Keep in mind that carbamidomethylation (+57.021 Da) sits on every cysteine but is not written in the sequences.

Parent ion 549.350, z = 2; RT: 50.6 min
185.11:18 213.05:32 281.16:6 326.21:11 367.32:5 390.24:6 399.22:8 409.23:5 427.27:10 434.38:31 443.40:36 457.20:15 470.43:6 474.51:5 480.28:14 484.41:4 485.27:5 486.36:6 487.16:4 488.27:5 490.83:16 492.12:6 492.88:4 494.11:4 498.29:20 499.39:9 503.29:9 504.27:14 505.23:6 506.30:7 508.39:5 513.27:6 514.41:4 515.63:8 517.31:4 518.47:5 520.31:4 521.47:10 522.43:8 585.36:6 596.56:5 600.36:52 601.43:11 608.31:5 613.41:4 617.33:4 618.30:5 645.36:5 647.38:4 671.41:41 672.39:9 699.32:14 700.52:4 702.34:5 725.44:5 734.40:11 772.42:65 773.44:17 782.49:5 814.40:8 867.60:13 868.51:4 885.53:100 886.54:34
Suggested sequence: VLLTAPIVGSK 99%
Modified residues: none
Theoretical neutral mass: 1096.6856 Da
Backbone bonds with an ion: 6 of 10
Protein's organism: Trypanosoma cruzi
Precursor neutral mass: 1096.685 Da
Peak assignments: y9 at 885.53, y8 at 772.42, y6 at 600.36, y7 at 671.41, y9++ at 443.40, y9 13C at 886.54, b2 at 213.05, y9-H2O++ at 434.38, b5 at 498.29, a2 at 185.11, y8 13C at 773.44, y10-H2O++ at 490.83, b5-H2O at 480.28, b3 at 326.21, y6 13C at 601.43, b4 at 427.27, y5 at 503.29, y7 13C at 672.39, a4 at 399.22, y5-NH3 at 486.36, y4 at 390.24, b4-H2O at 409.23, y5-H2O at 485.27

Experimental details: The sample material stems from Trypanosoma cruzi Dm28c. Conditions of this sample: strain: Dm28c; genotype: wild type. The proteins underwent trypsin digestion. Instrument | LTQ Orbitrap XL ETD. Fragment masses are of low resolution, good to about 0.5 m/z.